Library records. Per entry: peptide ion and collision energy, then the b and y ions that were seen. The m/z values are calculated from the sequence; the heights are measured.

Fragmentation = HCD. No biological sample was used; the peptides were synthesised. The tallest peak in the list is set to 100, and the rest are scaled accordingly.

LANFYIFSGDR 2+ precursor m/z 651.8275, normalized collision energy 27
mz: 175.119, i: 94, ann: y1
mz: 185.128, i: 68, ann: b2
mz: 290.146, i: 6, ann: y2
mz: 299.171, i: 65, ann: b3
mz: 347.167, i: 17, ann: y3
mz: 434.199, i: 34, ann: y4
mz: 446.240, i: 18, ann: b4
mz: 581.268, i: 88, ann: y5
mz: 609.303, i: 25, ann: b5
mz: 694.352, i: 100, ann: y6
mz: 722.387, i: 11, ann: b6
mz: 857.415, i: 99, ann: y7
mz: 1004.484, i: 32, ann: y8
mz: 1118.526, i: 31, ann: y9
mz: 1189.564, i: 18, ann: y10

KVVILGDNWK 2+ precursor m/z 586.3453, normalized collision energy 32
mz: 147.113, i: 12, ann: y1
mz: 228.171, i: 23, ann: b2
mz: 327.239, i: 23, ann: b3
mz: 333.192, i: 15, ann: y2
mz: 366.687, i: 1, ann: y6 2+
mz: 423.229, i: 1, ann: y7 2+
mz: 440.323, i: 18, ann: b4
mz: 447.235, i: 28, ann: y3
mz: 472.764, i: 1, ann: y8 2+
mz: 553.407, i: 10, ann: b5
mz: 562.262, i: 8, ann: y4
mz: 610.429, i: 1, ann: b6
mz: 619.283, i: 61, ann: y5
mz: 725.456, i: 5, ann: b7
mz: 732.367, i: 70, ann: y6
mz: 839.499, i: 5, ann: b8
mz: 845.452, i: 58, ann: y7
mz: 944.520, i: 100, ann: y8
mz: 1025.578, i: 3, ann: b9
mz: 1043.588, i: 29, ann: y9

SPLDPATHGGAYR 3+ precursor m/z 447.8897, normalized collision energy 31
mz: 175.119, i: 9, ann: y1
mz: 185.092, i: 17, ann: b2
mz: 298.176, i: 4, ann: b3
mz: 330.664, i: 17, ann: y6 2+
mz: 381.188, i: 15, ann: y7 2+
mz: 413.203, i: 10, ann: b4
mz: 416.707, i: 7, ann: y8 2+
mz: 465.233, i: 100, ann: y9 2+
mz: 466.241, i: 11, ann: y4
mz: 522.747, i: 30, ann: y10 2+
mz: 523.262, i: 38, ann: y5
mz: 579.289, i: 15, ann: y11 2+
mz: 627.815, i: 4, ann: y12 2+
mz: 660.321, i: 12, ann: y6
mz: 761.369, i: 8, ann: y7
mz: 832.406, i: 4, ann: y8
mz: 929.459, i: 5, ann: y9

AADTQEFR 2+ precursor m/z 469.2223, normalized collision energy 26
mz: 143.081, i: 37, ann: b2
mz: 175.119, i: 6, ann: y1
mz: 258.108, i: 17, ann: b3
mz: 290.148, i: 3, ann: y4 2+
mz: 322.187, i: 11, ann: y2
mz: 340.672, i: 7, ann: y5 2+
mz: 359.156, i: 8, ann: b4
mz: 398.185, i: 3, ann: y6 2+
mz: 433.704, i: 3, ann: y7 2+
mz: 451.230, i: 28, ann: y3
mz: 487.215, i: 1, ann: b5
mz: 579.289, i: 38, ann: y4
mz: 616.257, i: 1, ann: b6
mz: 680.336, i: 43, ann: y5
mz: 795.363, i: 100, ann: y6
mz: 866.400, i: 11, ann: y7

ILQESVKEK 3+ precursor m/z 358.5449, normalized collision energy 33
mz: 147.113, i: 100, ann: y1
mz: 276.155, i: 62, ann: y2
mz: 295.679, i: 22, ann: y5 2+
mz: 404.250, i: 98, ann: y3
mz: 503.319, i: 26, ann: y4
mz: 590.351, i: 78, ann: y5
mz: 719.393, i: 73, ann: y6
mz: 847.452, i: 25, ann: y7

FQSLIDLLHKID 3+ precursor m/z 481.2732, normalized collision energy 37
mz: 134.045, i: 42, ann: y1
mz: 276.134, i: 49, ann: b2
mz: 375.224, i: 76, ann: y3
mz: 483.785, i: 24, ann: y8 2+
mz: 512.283, i: 100, ann: y4
mz: 625.367, i: 25, ann: y5
mz: 738.451, i: 25, ann: y6
mz: 853.478, i: 52, ann: y7

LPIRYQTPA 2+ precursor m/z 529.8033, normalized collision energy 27
mz: 187.108, i: 100, ann: y2
mz: 211.144, i: 5, ann: b2
mz: 288.155, i: 13, ann: y3
mz: 324.228, i: 1, ann: b3
mz: 386.229, i: 5, ann: b6 2+
mz: 416.214, i: 1, ann: y4
mz: 424.735, i: 1, ann: y7 2+
mz: 436.753, i: 12, ann: b7 2+
mz: 473.261, i: 30, ann: y8 2+
mz: 480.329, i: 3, ann: b4
mz: 485.279, i: 2, ann: b8 2+
mz: 579.277, i: 1, ann: y5
mz: 643.393, i: 2, ann: b5
mz: 735.378, i: 4, ann: y6
mz: 771.451, i: 15, ann: b6
mz: 848.462, i: 9, ann: y7
mz: 872.499, i: 62, ann: b7
mz: 945.515, i: 9, ann: y8

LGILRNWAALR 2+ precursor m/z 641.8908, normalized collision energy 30
mz: 171.113, i: 5, ann: b2
mz: 175.119, i: 100, ann: y1
mz: 284.197, i: 19, ann: b3
mz: 288.203, i: 5, ann: y2
mz: 359.240, i: 4, ann: y3
mz: 430.277, i: 15, ann: y4
mz: 462.774, i: 6, ann: b8 2+
mz: 498.293, i: 5, ann: b9 2+
mz: 553.382, i: 14, ann: b5
mz: 616.357, i: 15, ann: y5
mz: 730.399, i: 37, ann: y6
mz: 853.504, i: 4, ann: b7
mz: 924.541, i: 24, ann: b8
mz: 995.578, i: 41, ann: b9
mz: 1108.663, i: 55, ann: b10

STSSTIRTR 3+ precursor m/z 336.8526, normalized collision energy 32
mz: 175.119, i: 54, ann: y1
mz: 189.087, i: 16, ann: b2
mz: 276.167, i: 14, ann: y2
mz: 323.703, i: 10, ann: y5 2+
mz: 367.219, i: 33, ann: y6 2+
mz: 410.735, i: 100, ann: y7 2+
mz: 461.259, i: 23, ann: y8 2+